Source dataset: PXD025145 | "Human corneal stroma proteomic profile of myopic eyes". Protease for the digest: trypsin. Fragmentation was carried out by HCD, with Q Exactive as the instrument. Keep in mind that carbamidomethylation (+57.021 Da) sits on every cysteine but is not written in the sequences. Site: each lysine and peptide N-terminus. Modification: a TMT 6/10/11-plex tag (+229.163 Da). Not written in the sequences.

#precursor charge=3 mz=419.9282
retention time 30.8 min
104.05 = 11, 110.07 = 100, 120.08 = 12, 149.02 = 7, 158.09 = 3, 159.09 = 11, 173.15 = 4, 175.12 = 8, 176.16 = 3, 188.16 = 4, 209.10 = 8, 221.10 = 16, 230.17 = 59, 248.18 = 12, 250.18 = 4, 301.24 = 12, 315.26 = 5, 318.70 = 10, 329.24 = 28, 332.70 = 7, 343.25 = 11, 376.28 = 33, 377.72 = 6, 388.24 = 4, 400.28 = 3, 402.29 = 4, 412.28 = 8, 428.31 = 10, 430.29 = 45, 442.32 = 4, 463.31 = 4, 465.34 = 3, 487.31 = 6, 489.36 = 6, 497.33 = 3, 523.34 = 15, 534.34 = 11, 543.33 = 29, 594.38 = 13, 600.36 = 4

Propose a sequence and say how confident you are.
LSPHAFK, probability 0.99

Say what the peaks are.
110.07 [H immonium], 120.08 [F immonium], 209.10 [internal-HA], 230.17 [tag ion], 315.26 [a(1)], 332.70 [b(4)^2+], 343.25 [b(1)], 376.28 [y(1)], 402.29 [a(2)], 412.28 [b(2)-18], 430.29 [b(2)], 523.34 [y(2)], 594.38 [y(3)]

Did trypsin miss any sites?
Missed sites: 0.

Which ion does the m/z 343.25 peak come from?
Peak at m/z 343.25, assigned b(1): the first residue (L), charge 1+.

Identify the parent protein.
Trans-Golgi network integral membrane protein 2 (TGOLN2, O43493), residues 289 to 295.